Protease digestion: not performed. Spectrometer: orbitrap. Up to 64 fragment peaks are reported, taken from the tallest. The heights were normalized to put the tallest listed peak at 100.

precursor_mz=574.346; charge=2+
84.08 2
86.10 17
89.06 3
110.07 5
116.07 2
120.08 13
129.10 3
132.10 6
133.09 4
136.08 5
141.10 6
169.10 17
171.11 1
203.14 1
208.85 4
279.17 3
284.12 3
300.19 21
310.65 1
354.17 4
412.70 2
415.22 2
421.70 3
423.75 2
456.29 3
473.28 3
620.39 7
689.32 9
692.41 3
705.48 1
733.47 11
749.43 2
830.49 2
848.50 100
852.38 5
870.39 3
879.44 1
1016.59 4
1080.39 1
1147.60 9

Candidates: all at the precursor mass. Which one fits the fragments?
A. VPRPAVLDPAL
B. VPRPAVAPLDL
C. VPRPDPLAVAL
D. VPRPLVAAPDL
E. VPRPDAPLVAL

(A)
Series b and y, matched ions: 9 for A, 3 for B, 5 for C, 4 for D and 5 for E.

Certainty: firm
Assigned peaks: 86.10 (imm L/I); 132.10 (y1); 141.10 (internal PA-CO); 169.10 (internal PA); 171.11 (internal AV); 203.14 (y2); 284.12 (internal DPA); 300.19 (y3); 415.22 (y4); 473.28 (b9^2+); 620.39 (b6); 705.48 (a7); 733.47 (b7); 830.49 (b8-H2O); 848.50 (b8); 1016.59 (b10)